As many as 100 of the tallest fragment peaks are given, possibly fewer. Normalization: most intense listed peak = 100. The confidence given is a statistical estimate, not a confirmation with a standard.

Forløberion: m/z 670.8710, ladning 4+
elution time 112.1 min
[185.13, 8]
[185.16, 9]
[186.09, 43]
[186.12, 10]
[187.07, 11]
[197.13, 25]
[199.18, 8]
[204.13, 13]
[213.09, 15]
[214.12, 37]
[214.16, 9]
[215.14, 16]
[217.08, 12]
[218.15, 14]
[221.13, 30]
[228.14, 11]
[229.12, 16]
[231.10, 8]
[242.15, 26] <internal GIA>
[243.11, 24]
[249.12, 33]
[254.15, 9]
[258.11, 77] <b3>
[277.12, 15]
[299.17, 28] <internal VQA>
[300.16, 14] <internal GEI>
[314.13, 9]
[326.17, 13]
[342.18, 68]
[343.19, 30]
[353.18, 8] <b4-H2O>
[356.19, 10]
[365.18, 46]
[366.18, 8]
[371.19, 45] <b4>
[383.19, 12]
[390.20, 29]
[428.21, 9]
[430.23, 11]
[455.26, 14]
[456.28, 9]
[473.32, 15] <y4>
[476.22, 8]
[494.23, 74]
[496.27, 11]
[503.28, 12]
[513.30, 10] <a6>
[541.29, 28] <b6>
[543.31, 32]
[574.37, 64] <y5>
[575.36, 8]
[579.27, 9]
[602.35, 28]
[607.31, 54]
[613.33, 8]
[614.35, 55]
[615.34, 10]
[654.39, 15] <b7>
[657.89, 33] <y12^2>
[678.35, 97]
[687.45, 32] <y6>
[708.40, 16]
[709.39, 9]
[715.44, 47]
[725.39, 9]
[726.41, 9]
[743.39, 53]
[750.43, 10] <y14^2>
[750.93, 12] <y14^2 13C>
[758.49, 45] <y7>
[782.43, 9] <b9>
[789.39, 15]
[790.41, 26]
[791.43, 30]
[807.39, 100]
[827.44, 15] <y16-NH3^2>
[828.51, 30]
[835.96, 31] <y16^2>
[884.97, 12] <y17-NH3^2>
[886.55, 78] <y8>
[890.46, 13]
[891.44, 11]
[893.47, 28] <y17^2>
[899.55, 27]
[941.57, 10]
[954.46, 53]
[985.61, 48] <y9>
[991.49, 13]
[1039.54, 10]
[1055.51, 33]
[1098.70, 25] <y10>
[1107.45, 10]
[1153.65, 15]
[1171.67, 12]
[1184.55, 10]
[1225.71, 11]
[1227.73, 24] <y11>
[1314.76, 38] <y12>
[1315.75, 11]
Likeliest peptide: AGEIIGIAGIDGNGQSELVQAITGLRK
ID confidence: confident, 99%
Close rivals: n/a
PTMs: none | Calculated monoisotopic mass: 2679.4555 Da | Mass error: -0.2 ppm | Bonds covered: 17 of 26 | Species: Streptococcus mutans | Neutral mass: 2679.455 Da

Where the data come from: The analysed material came from Streptococcus mutans serotype C. The sample: material: cytoplasmic membrane; medium: Terleckyj defined medium; genotype: srtA deletion. Proteins were cut into peptides with trypsin. Instrument = Q Exactive HF.